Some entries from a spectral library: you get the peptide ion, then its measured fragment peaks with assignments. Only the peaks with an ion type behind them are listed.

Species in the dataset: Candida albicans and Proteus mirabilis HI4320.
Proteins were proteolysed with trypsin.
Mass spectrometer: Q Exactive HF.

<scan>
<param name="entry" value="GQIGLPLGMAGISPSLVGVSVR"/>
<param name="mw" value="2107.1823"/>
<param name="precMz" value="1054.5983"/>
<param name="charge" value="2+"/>
<peak_mz>169.061 175.119 186.088 226.119 242.150 244.130 268.166 299.170 356.194 361.218 517.312 913.548 1000.586 1170.679 1241.713 1429.773 1639.917</peak_mz>
<rel_int>19 48 70 42 25 23 66 21 43 18 46 62 76 54 30 42 100</rel_int>
<ann>"b(2)-NH3" "y(1)" "b(2)" "internal-GVS-H2O" "internal-AGI" "internal-GVS" "internal-GLP" "b(3)" "b(4)" "y(3)" "y(5)" "y(9)" "y(10)" "y(12)" "y(13)" "y(15)" "y(17)"</ann>
</scan>
Reliability: 0.99

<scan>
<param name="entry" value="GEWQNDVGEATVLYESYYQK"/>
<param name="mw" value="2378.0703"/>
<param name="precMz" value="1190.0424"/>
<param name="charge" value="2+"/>
<peak_mz>129.103 136.076 147.113 159.092 187.071 230.078 243.109 251.104 257.161 258.144 275.172 277.154 286.140 292.130 315.146 329.147 355.138 358.136 362.134 373.150 380.146 429.186 438.236 501.209 543.213 544.217 601.300 688.332 713.254 812.319 817.377 980.436 1093.521 1293.643 1364.675 1550.741</peak_mz>
<rel_int>7 30 7 100 10 12 7 6 12 20 15 5 5 14 37 7 6 11 8 12 9 6 33 5 5 15 20 35 9 5 20 23 20 7 7 15</rel_int>
<ann>"y(1)-H2O" "Y immonium" "y(1)" "W immonium" "b(2)" "internal-ND" "internal-QN" "internal-SY" "y(2)-H2O" "y(2)-NH3" "y(2)" "internal-LY" "internal-VGE" "internal-YQ" "internal-WQ" "internal-NDV" "b(3)-H2O" "internal-QND" "internal-YES-H2O" "b(3)" "internal-YES" "internal-WQN" "y(3)" "b(4)" "internal-YESY" "internal-WQND" "y(4)" "y(5)" "b(6)-NH3" "b(7)-NH3" "y(6)" "y(7)" "y(8)" "y(10)" "y(11)" "y(13)"</ann>
</scan>
Reliability: 0.99

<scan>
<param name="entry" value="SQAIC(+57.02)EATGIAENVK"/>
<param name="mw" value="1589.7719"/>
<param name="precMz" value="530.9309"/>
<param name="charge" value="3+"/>
<peak_mz>133.043 143.118 147.114 159.076 171.112 173.092 199.072 201.087 216.099 246.182 287.135 290.082 315.131 360.222 400.221 489.271 560.304 730.411 831.457</peak_mz>
<rel_int>44 25 22 19 23 18 40 24 100 30 89 30 43 33 29 30 74 34 24</rel_int>
<ann>"C(cam) immonium" "internal-GI-CO" "y(1)" "internal-TG" "internal-GI" "internal-AT" "b(2)-NH3" "internal-EA" "b(2)" "y(2)" "b(3)" "internal-C(+57.02)E" "internal-AEN" "y(3)" "b(4)" "y(4)" "y(5)" "y(7)" "y(8)"</ann>
</scan>
Reliability: 0.99

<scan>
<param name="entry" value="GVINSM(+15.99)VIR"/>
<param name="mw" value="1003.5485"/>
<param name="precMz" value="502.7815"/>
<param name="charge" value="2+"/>
<peak_mz>129.102 157.097 158.093 175.119 270.182 271.177 288.204 387.273 557.339 621.336 671.385 735.377 784.468</peak_mz>
<rel_int>100 10 9 43 5 5 8 7 24 12 57 20 28</rel_int>
<ann>"a(2)" "b(2)" "y(1)-NH3" "y(1)" "b(3)" "y(2)-NH3" "y(2)" "y(3)" "y(5)-CH4SO" "y(5)" "y(6)-CH4SO" "y(6)" "y(7)-CH4SO"</ann>
</scan>
Reliability: 0.99

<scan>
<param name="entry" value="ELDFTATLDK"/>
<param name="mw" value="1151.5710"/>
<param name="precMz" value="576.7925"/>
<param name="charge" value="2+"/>
<peak_mz>120.081 129.102 130.086 147.113 215.138 225.122 235.107 249.123 262.140 263.102 340.154 375.220 476.272 547.310 648.356</peak_mz>
<rel_int>100 40 21 22 50 12 44 6 21 11 6 13 16 11 14</rel_int>
<ann>"F immonium" "y(1)-H2O" "y(1)-NH3" "y(1)" "a(2)" "b(2)-H2O" "internal-DF-CO" "internal-FT" "y(2)" "internal-DF" "b(3)-H2O" "y(3)" "y(4)" "y(5)" "y(6)"</ann>
</scan>
Reliability: 0.99